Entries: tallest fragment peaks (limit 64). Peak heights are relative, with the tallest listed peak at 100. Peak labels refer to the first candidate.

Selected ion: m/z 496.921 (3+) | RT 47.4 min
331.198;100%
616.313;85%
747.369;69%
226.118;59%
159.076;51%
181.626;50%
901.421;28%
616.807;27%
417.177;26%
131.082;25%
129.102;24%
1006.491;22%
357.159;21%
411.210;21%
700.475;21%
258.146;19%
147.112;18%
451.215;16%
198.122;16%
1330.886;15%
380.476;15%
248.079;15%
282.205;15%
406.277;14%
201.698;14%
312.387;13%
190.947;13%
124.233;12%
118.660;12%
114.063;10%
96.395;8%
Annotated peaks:
y1 +K: 147.112
y3 +PS: 331.198
y7: 747.369
y9 +MK: 1006.491
y11^2 +PQ: 616.313
y11^3: 411.210
b2 +SA: 159.076
b3 +V: 258.146
y1-18: 129.102
a2: 131.082
int PQ: 226.118
int PQM: 357.159
int PGFD: 417.177
Plausible peptides:
1. SAVPQMKPGFDPSK (0.90)
Mods: none; Neutral mass: 1487.741 Da; Termini: one end was not made by the enzyme

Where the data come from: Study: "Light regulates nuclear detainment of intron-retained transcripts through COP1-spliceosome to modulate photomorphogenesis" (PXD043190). Sample source (organism): Arabidopsis thaliana. Recorded for this sample: genotype: DCS2 overexpression (YFP tag); treatment: immunoprecipitation bait DCS2 (YFP tag). Proteolysis was carried out with trypsin. Spectra were acquired by HCD fragmentation; the instrument was Orbitrap Fusion.